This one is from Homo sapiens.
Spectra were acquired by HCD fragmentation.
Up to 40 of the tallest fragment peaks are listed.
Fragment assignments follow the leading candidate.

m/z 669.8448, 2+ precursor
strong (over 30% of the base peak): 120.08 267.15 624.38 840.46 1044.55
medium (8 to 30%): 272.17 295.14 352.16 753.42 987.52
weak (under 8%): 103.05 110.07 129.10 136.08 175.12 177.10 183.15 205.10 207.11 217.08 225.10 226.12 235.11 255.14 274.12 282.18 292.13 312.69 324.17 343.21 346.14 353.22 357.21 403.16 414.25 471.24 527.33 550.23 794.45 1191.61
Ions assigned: 175.12 -> y1 +R | 272.17 -> y2 +P | 343.21 -> y3 +A | 414.25 -> y4 +A | 527.33 -> y5 +L | 624.38 -> y6 +P | 312.69 -> y6 2+ | 753.42 -> y7 +E | 840.46 -> y8 +S | 987.52 -> y9 +F | 1044.55 -> y10 +G | 1191.61 -> y11 +F | 295.14 -> b2 +FF | 352.16 -> b3 +G | 255.14 -> y2-NH3 | 267.15 -> a2 | 324.17 -> a3 | 177.10 -> FG-CO internal | 205.10 -> FG internal | 207.11 -> FS-CO internal | 217.08 -> SE internal | 235.11 -> FS internal | 274.12 -> GFS-H2O internal | 282.18 -> PLA internal | 292.13 -> GFS internal | 353.22 -> PLAA internal | 120.08 -> imm. F
Sequence: FFGFSEPLAAPR (confidence 0.99)
Formula: C65H91N15O16
Theoretical neutral mass: 1337.6768 Da
Residues whose order the peaks leave open: none